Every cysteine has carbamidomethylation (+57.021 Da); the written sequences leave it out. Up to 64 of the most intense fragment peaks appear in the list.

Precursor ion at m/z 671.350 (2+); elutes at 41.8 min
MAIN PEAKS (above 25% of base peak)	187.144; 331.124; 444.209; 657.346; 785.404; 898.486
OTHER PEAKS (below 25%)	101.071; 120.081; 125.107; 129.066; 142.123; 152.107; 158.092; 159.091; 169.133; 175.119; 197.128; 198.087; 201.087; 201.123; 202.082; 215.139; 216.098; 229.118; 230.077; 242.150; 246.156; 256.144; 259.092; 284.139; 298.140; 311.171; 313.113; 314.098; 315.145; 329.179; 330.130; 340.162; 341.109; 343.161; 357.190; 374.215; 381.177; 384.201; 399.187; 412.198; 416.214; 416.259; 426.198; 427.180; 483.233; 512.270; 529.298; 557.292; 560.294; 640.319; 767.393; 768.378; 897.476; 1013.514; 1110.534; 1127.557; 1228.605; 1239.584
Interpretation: LTNDIQPWQAR
Confidence: confident
Other possibilities: none
Theoretical neutral mass: 1340.6837 Da
Intensity explained: 84%
Cleavages seen: 10 of 10
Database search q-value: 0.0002
Observed mass: 1340.685 Da
Peak labels: [(101.071, "Imm-Q"), (158.092, "y1-NH3+"), (159.091, "Imm-W"), (175.119, "y1+"), (187.144, "a2+"), (197.128, "b2-H2O+"), (198.087, "int TN-H2O"), (201.123, "int DI-CO"), (202.082, "int ND-CO"), (215.139, "b2+"), (216.098, "int TN"), (229.118, "int DI"), (230.077, "int ND"), (242.150, "int IQ"), (246.156, "y2+"), (256.144, "int PW-CO"), (284.139, "int PW"), (311.171, "b3-H2O+"), (313.113, "int TND-H2O"), (315.145, "int WQ"), (329.179, "b3+"), (331.124, "int TND"), (343.161, "int NDI"), (357.190, "y3-NH3+"), (374.215, "y3+"), (412.198, "int QPW"), (416.214, "a4+"), (426.198, "b4-H2O+"), (427.180, "b4-NH3+"), (444.209, "b4+"), (483.233, "int PWQA"), (529.298, "a5+"), (557.292, "b5+"), (560.294, "y4+"), (640.319, "y5-NH3+"), (657.346, "y5+"), (768.378, "y6-NH3+"), (785.404, "y6+"), (898.486, "y7+"), (1013.514, "y8+"), (1110.534, "y9-NH3+"), (1127.557, "y9+"), (1228.605, "y10+")]

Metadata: Sample origin: Synechococcus elongatus PCC 7942 = FACHB-805. Sample details: strain: PCC 7942; material: isolated thylakoid membranes; genotype: wild type; medium: BG11; treatment: growth light (40 µmol photons m-2 s-1); time: 14 days. For digestion, trypsin was used. The instrument in this experiment was Q Exactive.